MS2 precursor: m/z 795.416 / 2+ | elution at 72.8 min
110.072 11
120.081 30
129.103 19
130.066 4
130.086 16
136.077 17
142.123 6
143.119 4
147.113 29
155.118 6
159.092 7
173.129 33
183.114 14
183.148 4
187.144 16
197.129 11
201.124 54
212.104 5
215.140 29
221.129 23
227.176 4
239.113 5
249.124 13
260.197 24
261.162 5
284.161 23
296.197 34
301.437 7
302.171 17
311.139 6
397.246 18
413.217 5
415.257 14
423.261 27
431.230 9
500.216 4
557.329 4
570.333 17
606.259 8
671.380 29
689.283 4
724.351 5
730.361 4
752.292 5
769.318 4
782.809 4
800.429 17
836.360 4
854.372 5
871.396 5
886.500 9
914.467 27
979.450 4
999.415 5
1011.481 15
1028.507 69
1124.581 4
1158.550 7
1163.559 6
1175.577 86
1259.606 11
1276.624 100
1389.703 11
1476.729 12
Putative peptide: LSITFNNETFYIK
P(correct): 0.99
Elemental formula: C75H112N16O22
Share of listed intensity explained: 83%
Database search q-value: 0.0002
Taxon: Danio rerio
Order not fixed by the main ion series: N7-E8
Fragment annotation:
immonium F 120.08
y1-H2O 129.10
y1-NH3 130.09
immonium Y 136.08
y1 147.11
a2 173.13
b2-H2O 183.11
int(IT-CO) 187.14
int(IT-H2O) 197.13
b2 201.12
int(IT) 215.14
int(TF-CO) 221.13
int(TF) 249.12
y2 260.20
int(SIT-H2O) 284.16
b3-H2O 296.20
int(SIT) 302.17
int(FY) 311.14
b4-H2O 397.25
b4 415.26
y3 423.26
y4 570.33
y5 671.38
y12-NH3²⁺ 730.36
y7 914.47
y8-NH3 1011.48
y8 1028.51
y9-NH3 1158.55
y9 1175.58
y10-NH3 1259.61
y10 1276.62
y11 1389.70
y12 1476.73

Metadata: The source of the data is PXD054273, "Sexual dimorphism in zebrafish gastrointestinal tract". Taxonomy: Danio rerio. Recorded for this sample: material: gastrointestinal tract. The peptides result from digestion with trypsin. Instrument = Q Exactive HF; fragmentation = HCD.